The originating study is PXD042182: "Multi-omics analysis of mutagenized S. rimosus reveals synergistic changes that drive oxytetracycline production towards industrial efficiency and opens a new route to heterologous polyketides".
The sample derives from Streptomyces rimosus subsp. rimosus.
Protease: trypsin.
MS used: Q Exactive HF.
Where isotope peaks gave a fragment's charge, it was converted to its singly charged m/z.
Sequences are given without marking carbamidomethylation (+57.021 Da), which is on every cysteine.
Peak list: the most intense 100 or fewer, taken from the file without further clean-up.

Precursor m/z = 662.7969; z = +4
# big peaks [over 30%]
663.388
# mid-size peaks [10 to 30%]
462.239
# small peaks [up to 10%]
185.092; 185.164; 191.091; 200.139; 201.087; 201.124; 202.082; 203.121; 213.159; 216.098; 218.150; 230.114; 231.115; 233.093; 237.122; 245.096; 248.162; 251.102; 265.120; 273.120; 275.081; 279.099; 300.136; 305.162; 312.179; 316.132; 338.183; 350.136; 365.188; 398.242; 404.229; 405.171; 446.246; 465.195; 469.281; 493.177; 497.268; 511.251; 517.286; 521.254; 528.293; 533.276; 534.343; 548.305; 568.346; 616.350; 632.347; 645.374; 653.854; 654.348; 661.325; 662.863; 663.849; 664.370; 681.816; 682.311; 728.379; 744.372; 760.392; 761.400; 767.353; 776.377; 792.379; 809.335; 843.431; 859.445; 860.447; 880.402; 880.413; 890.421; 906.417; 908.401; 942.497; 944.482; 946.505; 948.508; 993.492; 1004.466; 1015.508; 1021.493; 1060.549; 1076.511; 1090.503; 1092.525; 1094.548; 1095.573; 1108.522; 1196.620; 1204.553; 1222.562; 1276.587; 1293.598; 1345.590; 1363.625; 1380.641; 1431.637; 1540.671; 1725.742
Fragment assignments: 185.164 int. VI-CO | 200.139 y2-H2O | 201.124 y2-NH3 | 202.082 int. SN | 213.159 int. VI | 216.098 int. TN | 218.150 y2 | 245.096 int. PM(+15.99) | 251.102 a2 | 273.120 int. SNA | 275.081 int. NC | 279.099 b2 | 316.132 int. APM(+15.99) | 350.136 b3 | 365.188 y3 | 398.242 y4-CH4SO | 405.171 b7 2+ | 462.239 y4 | 469.281 y5-CH4SO | 511.251 b9 2+ | 533.276 y5 | 568.346 y6-CH4SO | 632.347 y6 | 681.816 b13-H2O 2+ | 682.311 b13-H2O 2+ iso1 | 728.379 y7-CH4SO | 792.379 y7 | 809.335 b7 | 880.413 a8 | 906.417 y8 | 908.401 b8 | 993.492 a9 | 1004.466 b9-NH3 | 1021.493 b9 | 1090.503 b10-H2O | 1108.522 b10 | 1204.553 b11-H2O | 1222.562 b11 | 1276.587 b12-NH3 | 1293.598 b12 | 1363.625 b13-NH3 | 1380.641 b13 | 1540.671 b14 | 1725.742 b16-NH3
Plausible peptides:
  YDAANHHVISNASCTTNCVAPM(+15.99)AK - 99%
Chemical formula: C108H170N34O38S3; Precursor mass error: +0.3 ppm; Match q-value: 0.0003; Species: Streptomyces rimosus; Residues the ladder does not order: Y1-D2, A4-H7, A23-K24